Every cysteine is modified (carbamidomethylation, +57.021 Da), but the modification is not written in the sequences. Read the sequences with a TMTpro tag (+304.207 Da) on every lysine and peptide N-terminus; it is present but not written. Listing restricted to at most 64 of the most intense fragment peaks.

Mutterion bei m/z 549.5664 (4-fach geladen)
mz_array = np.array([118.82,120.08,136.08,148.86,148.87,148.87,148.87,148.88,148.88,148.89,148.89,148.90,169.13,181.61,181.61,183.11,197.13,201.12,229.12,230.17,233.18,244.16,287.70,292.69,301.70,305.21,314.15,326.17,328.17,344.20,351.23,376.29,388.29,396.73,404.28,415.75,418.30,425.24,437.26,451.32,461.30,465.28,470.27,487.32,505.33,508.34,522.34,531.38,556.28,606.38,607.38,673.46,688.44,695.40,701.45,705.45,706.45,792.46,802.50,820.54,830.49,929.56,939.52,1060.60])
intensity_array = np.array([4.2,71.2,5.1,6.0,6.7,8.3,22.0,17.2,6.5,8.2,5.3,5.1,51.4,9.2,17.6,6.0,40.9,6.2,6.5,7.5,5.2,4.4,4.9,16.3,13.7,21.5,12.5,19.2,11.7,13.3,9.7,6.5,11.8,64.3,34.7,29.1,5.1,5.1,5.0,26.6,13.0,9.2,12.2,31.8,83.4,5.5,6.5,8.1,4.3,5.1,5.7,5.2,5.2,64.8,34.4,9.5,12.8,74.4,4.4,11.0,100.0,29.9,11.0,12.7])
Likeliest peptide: VTPVEVMPVFPD(-18.01)FK
Conf.: very likely
Modified residues: dehydration on D12
Molecular formula: C93[13C]14H165N17[15N]4O25S
Matched intensity: 71%
Backbone bonds with an ion: 10 of 13
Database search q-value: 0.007
Protein match: RNA polymerase II-associated factor 1 homolog (PAF1, Q8N7H5)
Position in protein: 199-212
Protein's organism: Homo sapiens
Fragment annotation:
- 120.08: F immonium
- 169.13: int PV-28
- 197.13: int PV
- 201.12: int VE-28
- 229.12: int VE
- 305.21: cleaved tag
- 326.17: int PVE
- 328.17: int VMP
- 344.20: int PVF
- 376.29: a(1)
- 396.73: y(4)(2+)
- 404.28: b(1)
- 425.24: int PVEV
- 451.32: y(1)
- 470.27: y(5)(2+)
- 487.32: b(2)-18
- 505.33: b(2)
- 556.28: int PVEVM
- 673.46: a(4)
- 695.40: y(3)
- 701.45: b(4)
- 792.46: y(4)
- 802.50: a(5)
- 830.49: b(5)
- 929.56: b(6)
- 939.52: y(5)
- 1060.60: b(7)

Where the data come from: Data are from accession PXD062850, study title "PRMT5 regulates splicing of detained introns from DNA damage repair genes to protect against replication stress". In terms of species, the sample is from Homo sapiens. Experimental condition: material: Merkel cell carcinoma cells. Proteins were digested with trypsin. The fragmentation method was HCD, and the measurements were made on Orbitrap Eclipse.